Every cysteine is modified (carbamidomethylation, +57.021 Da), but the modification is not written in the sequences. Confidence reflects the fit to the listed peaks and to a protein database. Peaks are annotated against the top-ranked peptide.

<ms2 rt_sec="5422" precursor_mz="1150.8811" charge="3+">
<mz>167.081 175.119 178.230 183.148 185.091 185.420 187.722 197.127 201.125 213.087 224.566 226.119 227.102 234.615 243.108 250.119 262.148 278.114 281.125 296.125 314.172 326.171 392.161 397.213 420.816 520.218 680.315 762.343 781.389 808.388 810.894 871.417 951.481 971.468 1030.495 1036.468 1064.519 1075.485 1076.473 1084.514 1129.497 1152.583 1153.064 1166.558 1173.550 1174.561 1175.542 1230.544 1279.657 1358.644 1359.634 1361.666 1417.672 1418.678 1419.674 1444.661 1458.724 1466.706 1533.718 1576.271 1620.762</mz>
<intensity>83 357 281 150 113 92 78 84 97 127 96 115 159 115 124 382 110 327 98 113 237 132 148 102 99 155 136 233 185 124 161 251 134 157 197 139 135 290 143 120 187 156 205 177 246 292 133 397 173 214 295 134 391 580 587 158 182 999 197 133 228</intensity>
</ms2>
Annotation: 175.119 y1 +R, 871.417 y6, 1129.497 y8 +EE, 1230.544 y9 +T, 1358.644 y10 +K, 1417.672 y23²⁺, 278.114 b2 +NY, 392.161 b3 +N, 520.218 b4 +Q, 1152.583 b20-H2O²⁺, 1153.064 b20-NH3²⁺, 250.119 a2
Best hit: NYNQPSEVTDRYDLGQVIKTEEFCEIFR
Probability correct: 90%
Elemental formula: C151H228N40O51S; Bonds covered: 9 of 27; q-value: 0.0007; Measured neutral mass: 3449.621 Da; Stretches of unproven order: N1-Y2, S6-I18, F23-F27

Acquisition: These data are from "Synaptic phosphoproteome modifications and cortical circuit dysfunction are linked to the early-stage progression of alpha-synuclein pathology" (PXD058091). Sample from Mus musculus. Sample conditions: strain: C57; material: sensorimotor cortex homogenate; treatment: alpha-synuclein preformed fibrils; time: 3 months post-injection; extract: phosphopeptide enrichment (PolyMAC). Cleaved with trypsin. Fragmentation by HCD; spectra measured on Orbitrap Fusion Lumos.